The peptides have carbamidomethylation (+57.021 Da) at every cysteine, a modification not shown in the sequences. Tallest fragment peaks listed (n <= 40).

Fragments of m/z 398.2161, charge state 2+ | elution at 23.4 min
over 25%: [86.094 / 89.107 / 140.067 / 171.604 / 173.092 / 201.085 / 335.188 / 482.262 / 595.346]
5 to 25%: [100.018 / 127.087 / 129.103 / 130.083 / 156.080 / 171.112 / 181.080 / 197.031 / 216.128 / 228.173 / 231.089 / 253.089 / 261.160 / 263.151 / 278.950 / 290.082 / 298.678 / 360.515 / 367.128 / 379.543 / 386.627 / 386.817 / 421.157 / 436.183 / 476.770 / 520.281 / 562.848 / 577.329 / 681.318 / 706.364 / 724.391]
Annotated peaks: [(86.094, "immonium L/I"), (129.103, "y1-H2O"), (173.092, "a2"), (201.085, "b2"), (261.160, "IF internal"), (335.188, "y3"), (482.262, "y4"), (577.329, "y5-H2O"), (595.346, "y5"), (706.364, "y6-H2O"), (724.391, "y6")]
Assignment: AEIFTSK, 90%
Calculated mass: 794.4174 Da
Precursor error: +0.3 ppm
Matched intensity: 48%
Bonds covered: 4 of 6
Stretches of unproven order: T5-K7

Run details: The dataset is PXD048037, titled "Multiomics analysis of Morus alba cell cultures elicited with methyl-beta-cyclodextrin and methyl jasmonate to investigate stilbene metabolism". Species sampled: Morus alba. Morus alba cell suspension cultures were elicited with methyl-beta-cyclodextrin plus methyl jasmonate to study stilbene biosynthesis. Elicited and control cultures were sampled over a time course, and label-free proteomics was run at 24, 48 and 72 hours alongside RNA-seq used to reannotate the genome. Conditions of this sample: material: suspension culture cells; extract: total protein, phenol extraction, tryptic digest. The proteins were cleaved with trypsin. Tandem mass spectra were obtained on 6550 iFunnel Q-TOF LC/MS by means of CID fragmentation.